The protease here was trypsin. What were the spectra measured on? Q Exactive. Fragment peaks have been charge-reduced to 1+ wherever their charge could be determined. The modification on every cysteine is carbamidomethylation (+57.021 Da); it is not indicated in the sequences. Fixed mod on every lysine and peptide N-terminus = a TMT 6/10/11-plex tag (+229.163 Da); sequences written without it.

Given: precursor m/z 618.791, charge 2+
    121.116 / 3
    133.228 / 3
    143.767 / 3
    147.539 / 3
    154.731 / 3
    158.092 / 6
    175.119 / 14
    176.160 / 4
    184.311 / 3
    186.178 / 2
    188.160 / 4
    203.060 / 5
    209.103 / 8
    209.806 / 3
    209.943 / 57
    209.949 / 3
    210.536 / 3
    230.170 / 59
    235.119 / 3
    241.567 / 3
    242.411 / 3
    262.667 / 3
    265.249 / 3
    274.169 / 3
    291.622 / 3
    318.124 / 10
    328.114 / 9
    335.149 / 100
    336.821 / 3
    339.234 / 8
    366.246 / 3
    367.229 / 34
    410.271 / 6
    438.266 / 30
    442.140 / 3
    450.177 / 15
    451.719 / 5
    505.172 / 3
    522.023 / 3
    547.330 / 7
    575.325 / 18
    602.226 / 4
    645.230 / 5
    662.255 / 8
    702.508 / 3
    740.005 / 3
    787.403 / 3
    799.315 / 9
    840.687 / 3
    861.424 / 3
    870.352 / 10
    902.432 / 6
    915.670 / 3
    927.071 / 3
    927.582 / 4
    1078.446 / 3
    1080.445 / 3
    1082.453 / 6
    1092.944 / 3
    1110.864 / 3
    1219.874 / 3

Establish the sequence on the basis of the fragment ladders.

In neutral form, the 2+ precursor at m/z 618.791 has a mass of 1235.567 Da.

y ions in order from the C-terminus, measured from water plus a proton (19.018):
y1 175.119: +156.101 = R
y2 335.149: +160.030 = C(+57.02)
y3 450.177: +115.028 = D
y5 662.255: +212.078 = possibly D + P
y6 799.315: +137.060 = H
y7 870.352: +71.037 = A
Difference between MH+ and the last y ion: 366.22 = H with the terminal +229.16

b ladder (N-terminus first), start = proton (1.007):
b1 367.229: +366.222 = H with the terminal +229.16
b2 438.266: +71.037 = A
b3 575.325: +137.059 = H
b5 787.403: +212.078 = possibly D + P
b6 902.432: +115.029 = D
Going from the last b ion to the whole peptide (MH+ minus water): 316.13 = possibly C(+57.02) + R

Result: HAH[212.078]DCR, incomplete where a mass is shown.

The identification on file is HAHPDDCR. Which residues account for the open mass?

PD accounts for the 212.078 gap (calc. 212.080).
Whole peptide: calculated 1235.567 Da, measured 1235.567.

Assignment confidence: 95%
Fragment assignments:
m/z 335.149: y2
m/z 230.170: tag ion
m/z 367.229: b1
m/z 438.266: b2
m/z 575.325: b3
m/z 450.177: y3
m/z 175.119: y1
m/z 870.352: y7
m/z 318.124: y2-NH3
m/z 799.315: y6
m/z 328.114: PDD internal
m/z 662.255: y5
m/z 339.234: a1
m/z 209.103: AH internal
m/z 547.330: a3
m/z 410.271: a2
m/z 902.432: b6
m/z 158.092: y1-NH3
m/z 645.230: y5-NH3
m/z 451.719: b6++
m/z 787.403: b5
m/z 235.119: HP internal